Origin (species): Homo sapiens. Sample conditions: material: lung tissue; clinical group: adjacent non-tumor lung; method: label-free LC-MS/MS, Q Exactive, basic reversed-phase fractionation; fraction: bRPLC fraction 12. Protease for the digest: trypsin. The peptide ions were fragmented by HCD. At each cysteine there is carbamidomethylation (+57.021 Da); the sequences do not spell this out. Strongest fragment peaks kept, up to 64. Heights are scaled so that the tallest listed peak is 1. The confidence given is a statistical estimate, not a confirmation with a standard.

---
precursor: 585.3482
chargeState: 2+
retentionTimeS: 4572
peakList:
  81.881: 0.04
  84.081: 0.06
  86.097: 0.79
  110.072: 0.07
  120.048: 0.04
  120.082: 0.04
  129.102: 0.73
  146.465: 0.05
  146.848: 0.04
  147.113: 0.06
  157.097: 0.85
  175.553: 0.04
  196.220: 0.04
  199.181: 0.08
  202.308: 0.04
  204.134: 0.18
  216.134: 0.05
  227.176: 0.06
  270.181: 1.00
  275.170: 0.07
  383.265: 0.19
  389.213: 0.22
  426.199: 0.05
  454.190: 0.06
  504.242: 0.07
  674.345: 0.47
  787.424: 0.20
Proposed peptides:
#1 (carb)-ILLLGLDNAGK [more likely than not, 65%]
#2 (carb)-ILILGLDNAGK [less likely, 35%]
Leucine and isoleucine cannot be told apart here.
Neutral mass: 1168.682 Da
Peak labels (best match): 84.081 is immonium K-NH3; 86.097 is immonium L/I; 129.102 is a1+; 147.113 is y1+; 157.097 is b1+; 199.181 is internal LL-CO; 204.134 is y2+; 227.176 is internal LL; 270.181 is b2+; 275.170 is y3+; 383.265 is b3+; 389.213 is y4+; 504.242 is y5+; 674.345 is y7+; 787.424 is y8+